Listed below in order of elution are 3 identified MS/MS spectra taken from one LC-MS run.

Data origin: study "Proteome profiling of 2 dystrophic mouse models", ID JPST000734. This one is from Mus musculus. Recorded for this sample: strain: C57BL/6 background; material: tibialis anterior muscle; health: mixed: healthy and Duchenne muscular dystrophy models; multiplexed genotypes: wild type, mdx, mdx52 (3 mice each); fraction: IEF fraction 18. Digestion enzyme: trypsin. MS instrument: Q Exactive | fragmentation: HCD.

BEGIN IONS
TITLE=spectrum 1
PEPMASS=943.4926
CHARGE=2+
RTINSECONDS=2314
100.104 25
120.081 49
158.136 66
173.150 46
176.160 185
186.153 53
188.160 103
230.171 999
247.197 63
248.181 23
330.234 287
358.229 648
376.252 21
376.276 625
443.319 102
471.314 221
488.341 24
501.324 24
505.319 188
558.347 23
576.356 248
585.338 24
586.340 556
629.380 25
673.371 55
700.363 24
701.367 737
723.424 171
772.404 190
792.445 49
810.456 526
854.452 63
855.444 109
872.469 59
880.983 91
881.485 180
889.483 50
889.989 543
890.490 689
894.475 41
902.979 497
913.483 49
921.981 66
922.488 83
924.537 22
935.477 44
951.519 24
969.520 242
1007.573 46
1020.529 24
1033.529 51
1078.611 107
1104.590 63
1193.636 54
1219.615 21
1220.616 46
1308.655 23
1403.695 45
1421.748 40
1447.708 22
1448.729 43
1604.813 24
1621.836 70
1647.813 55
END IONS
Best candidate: (tmt)-QIDDAM(ox)RSFAEK(tmt) via the M+1 peak
Reliability: 90%
Other contenders: n/a
Stretches of unproven order: M6-R7
Explained peaks: [(230.17, "intact tag"), (701.37, "b(4)"), (358.23, "b(1)"), (376.28, "y(1)"), (586.34, "b(3)"), (810.46, "y(5)"), (330.23, "a(1)"), (576.36, "y(3)"), (471.31, "b(2)"), (772.40, "b(5)"), (505.32, "y(2)"), (723.42, "y(4)"), (855.44, "b(6)-CH4SO"), (443.32, "a(2)"), (673.37, "a(4)"), (792.45, "y(5)-H2O"), (120.08, "imm(F)"), (558.35, "a(3)")]

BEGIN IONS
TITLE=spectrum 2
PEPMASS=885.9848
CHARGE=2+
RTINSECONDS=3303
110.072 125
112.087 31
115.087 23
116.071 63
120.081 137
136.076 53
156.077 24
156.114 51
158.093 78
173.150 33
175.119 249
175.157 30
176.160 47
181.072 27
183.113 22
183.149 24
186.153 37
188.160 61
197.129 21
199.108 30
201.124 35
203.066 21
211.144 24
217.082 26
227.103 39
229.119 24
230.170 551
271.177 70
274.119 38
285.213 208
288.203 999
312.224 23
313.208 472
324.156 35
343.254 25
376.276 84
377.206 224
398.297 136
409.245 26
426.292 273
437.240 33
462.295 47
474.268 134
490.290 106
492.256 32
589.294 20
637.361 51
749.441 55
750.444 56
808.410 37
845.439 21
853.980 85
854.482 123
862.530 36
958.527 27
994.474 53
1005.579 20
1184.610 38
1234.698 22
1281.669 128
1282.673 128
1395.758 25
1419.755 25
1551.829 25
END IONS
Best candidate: (tmt)-M(ox)LPPEIE(me)LDADLR
Reliability: 85%
Other contenders: n/a
Stretches of unproven order: P4-E5, E7-L8, A10-D11
Explained peaks: [(288.20, "y(2)"), (230.17, "intact tag"), (426.29, "b(2)-CH4SO"), (175.12, "y(1)"), (377.21, "b(1)"), (474.27, "y(4)"), (1282.67, "y(11) 13C"), (1281.67, "y(11)"), (854.48, "parent-CH4SO++ 13C"), (490.29, "b(2)"), (853.98, "parent-CH4SO++"), (158.09, "y(1)-NH3"), (271.18, "y(2)-NH3"), (749.44, "b(5)-CH4SO"), (462.30, "a(2)"), (1184.61, "y(10)"), (862.53, "b(6)-CH4SO"), (324.16, "int PPE"), (437.24, "int LPPE"), (112.09, "imm(R-NH3)"), (958.53, "y(8)"), (1419.76, "b(11)-CH4SO"), (845.44, "y(7)"), (589.29, "y(5)"), (1005.58, "b(7)-CH4SO")]

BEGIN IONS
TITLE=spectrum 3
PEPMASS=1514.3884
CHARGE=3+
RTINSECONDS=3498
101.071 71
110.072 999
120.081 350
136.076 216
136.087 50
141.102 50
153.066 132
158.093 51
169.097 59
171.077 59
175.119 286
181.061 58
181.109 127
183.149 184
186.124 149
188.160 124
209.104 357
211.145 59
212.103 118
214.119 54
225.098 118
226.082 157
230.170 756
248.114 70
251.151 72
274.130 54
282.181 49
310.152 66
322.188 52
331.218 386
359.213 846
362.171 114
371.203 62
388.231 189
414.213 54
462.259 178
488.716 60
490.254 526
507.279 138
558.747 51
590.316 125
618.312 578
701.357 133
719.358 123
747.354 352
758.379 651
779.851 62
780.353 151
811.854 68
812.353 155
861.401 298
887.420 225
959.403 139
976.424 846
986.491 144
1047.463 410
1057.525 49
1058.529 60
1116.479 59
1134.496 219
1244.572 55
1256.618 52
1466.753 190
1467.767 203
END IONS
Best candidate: (tmt)-EMQENDASM(ox)QNVVFDYLHATAFQGTPLAQAVEGPSENVR via the M+2 peak
Reliability: 85%
Other contenders: n/a
Stretches of unproven order: M9-T25, P26-L27, A28-Q29, P34-E36, N37-V38
Explained peaks: [(110.07, "imm(H)"), (359.21, "b(1)"), (976.42, "b(6)"), (230.17, "intact tag"), (758.38, "y(7)"), (618.31, "b(3)"), (490.25, "b(2)"), (1047.46, "b(7)"), (331.22, "a(1)"), (209.10, "int HA"), (747.35, "b(4)"), (120.08, "imm(F)"), (861.40, "b(5)"), (175.12, "y(1)"), (887.42, "y(8)"), (1134.50, "b(8)"), (136.08, "imm(Y)"), (1467.77, "y(14) 13C"), (1466.75, "y(14)"), (388.23, "y(3)"), (183.15, "int PL-CO"), (462.26, "a(2)"), (186.12, "int NV-CO"), (986.49, "y(9)"), (959.40, "b(6)-NH3"), (701.36, "y(6)"), (181.11, "int HA-CO"), (590.32, "a(3)"), (719.36, "a(4)"), (362.17, "int VFD"), (251.15, "int LH"), (101.07, "imm(Q)"), (310.15, "int HAT"), (371.20, "y(3)-NH3"), (1058.53, "y(10) 13C"), (1116.48, "b(8)-H2O"), (211.15, "int PL"), (414.21, "int YLH"), (214.12, "int NV"), (322.19, "int LHA"), (1256.62, "y(12)"), (158.09, "y(1)-NH3"), (282.18, "int PLA"), (1057.53, "y(10)")]